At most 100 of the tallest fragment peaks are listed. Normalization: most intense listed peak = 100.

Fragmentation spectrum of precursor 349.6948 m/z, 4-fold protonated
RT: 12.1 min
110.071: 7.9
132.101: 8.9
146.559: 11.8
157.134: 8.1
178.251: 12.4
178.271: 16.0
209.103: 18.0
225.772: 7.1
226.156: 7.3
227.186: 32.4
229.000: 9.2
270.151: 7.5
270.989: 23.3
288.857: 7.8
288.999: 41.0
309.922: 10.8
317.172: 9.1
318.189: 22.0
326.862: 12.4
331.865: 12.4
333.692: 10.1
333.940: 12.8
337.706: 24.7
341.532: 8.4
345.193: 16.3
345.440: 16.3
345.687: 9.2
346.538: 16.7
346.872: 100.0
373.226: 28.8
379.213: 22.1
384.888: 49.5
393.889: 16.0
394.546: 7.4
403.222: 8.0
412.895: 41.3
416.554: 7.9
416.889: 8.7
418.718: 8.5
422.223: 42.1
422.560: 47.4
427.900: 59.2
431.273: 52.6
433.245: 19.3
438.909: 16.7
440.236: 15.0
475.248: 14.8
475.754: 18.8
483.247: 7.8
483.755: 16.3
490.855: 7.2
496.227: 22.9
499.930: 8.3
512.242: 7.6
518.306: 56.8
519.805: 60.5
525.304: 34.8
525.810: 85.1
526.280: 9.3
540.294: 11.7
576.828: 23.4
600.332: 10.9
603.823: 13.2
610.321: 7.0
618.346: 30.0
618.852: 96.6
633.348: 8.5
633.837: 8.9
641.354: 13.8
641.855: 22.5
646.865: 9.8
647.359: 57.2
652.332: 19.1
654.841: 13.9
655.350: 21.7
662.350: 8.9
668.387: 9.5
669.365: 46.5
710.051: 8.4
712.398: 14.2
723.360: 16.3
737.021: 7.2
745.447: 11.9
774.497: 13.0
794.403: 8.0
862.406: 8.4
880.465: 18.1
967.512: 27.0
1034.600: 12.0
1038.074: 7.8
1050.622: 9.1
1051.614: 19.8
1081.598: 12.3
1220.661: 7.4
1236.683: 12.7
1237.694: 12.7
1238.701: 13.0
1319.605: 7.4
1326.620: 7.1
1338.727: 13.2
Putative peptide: SGRISRARHNEL - very strong
PTMs: none
Elemental formula: C56H98N24O18
Mass error: +0.7 ppm
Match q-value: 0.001
Source protein: Alpha-2-macroglobulin receptor-associated protein (LRPAP1, P30533)
Stretches of unproven order: none
Matched peaks:
132.101	y1
512.242	y4
496.227	z4
652.332	z5
723.360	z6
440.236	z7^2+
483.755	z8^2+
540.294	z9^2+
618.346	z10^2+
646.865	z11^2+
379.213	b10^3+
422.223	b11^3+
318.189	c3
431.273	c4
518.306	c5
337.706	c6^2+
745.447	c7
373.226	c7^2+
519.805	c9^2+
346.872	c9^3+
576.828	c10^2+
384.888	c10^3+
641.354	c11^2+
427.900	c11^3+
483.247	y8-17^2+
967.512	z8+1
345.193	precursor-18^4+
345.440	precursor-17^4+
110.071	Imm-H
422.560	b11^3+ isotope

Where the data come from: Species sampled: Homo sapiens. Sample details: clinical group: acute myeloid leukemia; extract: HLA-bound peptides (immunoprecipitation). Prep note: protease digestion skipped. The method of fragmentation was EThcD.